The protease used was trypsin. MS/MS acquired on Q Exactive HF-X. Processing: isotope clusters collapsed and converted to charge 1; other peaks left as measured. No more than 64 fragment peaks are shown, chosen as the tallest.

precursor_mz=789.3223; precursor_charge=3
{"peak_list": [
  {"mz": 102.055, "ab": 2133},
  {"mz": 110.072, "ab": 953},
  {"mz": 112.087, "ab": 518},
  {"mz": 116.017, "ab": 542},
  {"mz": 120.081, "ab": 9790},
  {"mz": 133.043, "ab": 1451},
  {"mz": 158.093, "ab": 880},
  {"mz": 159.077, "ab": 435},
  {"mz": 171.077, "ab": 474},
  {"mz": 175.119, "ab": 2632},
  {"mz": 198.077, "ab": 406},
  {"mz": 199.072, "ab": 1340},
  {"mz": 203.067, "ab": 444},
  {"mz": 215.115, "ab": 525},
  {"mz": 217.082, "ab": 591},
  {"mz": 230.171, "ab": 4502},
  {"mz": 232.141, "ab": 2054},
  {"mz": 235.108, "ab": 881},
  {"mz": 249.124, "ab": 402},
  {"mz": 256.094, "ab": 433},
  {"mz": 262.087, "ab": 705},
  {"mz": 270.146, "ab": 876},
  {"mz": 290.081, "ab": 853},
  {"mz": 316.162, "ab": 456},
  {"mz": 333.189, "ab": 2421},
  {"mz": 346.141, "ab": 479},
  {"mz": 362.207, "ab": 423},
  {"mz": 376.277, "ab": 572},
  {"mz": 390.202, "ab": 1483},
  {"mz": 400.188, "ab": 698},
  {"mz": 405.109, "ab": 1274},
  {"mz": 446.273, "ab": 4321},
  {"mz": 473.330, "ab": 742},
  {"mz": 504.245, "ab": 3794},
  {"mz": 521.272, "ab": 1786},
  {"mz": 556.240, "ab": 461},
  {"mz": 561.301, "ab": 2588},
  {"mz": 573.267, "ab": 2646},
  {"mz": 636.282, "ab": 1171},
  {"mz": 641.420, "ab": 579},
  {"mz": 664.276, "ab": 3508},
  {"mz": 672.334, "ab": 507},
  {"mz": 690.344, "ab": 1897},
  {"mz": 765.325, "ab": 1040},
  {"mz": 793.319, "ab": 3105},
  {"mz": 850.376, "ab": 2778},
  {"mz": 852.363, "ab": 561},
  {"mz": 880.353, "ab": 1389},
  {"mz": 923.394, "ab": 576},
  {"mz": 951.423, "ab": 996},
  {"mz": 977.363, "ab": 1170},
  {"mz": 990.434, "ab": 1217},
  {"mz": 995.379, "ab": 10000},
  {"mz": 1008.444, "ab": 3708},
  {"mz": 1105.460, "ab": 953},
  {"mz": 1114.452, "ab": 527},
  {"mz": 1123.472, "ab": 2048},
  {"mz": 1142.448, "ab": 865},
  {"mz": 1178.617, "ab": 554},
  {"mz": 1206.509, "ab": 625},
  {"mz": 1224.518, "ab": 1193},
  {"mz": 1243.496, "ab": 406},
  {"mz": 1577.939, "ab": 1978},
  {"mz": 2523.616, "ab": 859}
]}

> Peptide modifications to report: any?
Yes, namely a TMT 6/10/11-plex tag on the N-terminus, carbamidomethylation on C1, carbamidomethylation on C3 and carbamidomethylation on C12.

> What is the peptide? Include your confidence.
(tmt)-C(cam)NC(cam)ESDFTDGTC(cam)EDLTGR
Assignment confidence: confident

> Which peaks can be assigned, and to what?
102.055 = Imm-E; 112.087 = Imm-R-NH3; 120.081 = Imm-F; 133.043 = Imm-C(cam); 158.093 = y1-NH3; 159.077 = internal GT; 175.119 = y1; 199.072 = internal ES-H2O; 203.067 = internal SD; 215.115 = y2-NH3; 217.082 = internal ES; 230.171 = cleaved tag; 232.141 = y2; 249.124 = internal FT; 262.087 = internal TC(cam); 290.081 = internal C(cam)E; 316.162 = y3-NH3; 333.189 = y3; 362.207 = a1; 390.202 = b1; 405.109 = internal C(cam)ED; 446.273 = y4; 504.245 = b2; 561.301 = y5; 636.282 = a3; 664.276 = b3; 672.334 = y6-H2O; 690.344 = y6; 765.325 = a4; 793.319 = b4; 850.376 = y7; 880.353 = b5; 951.423 = y8; 977.363 = b6-H2O; 990.434 = y9-H2O; 995.379 = b6; 1008.444 = y9; 1105.460 = y10-H2O; 1114.452 = a7; 1123.472 = y10; 1142.448 = b7; 1206.509 = y11-H2O; 1224.518 = y11; 1243.496 = b8

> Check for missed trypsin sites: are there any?
No site was missed.

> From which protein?
Laminin subunit alpha-5 (LAMA5, O15230), residues 429 to 446.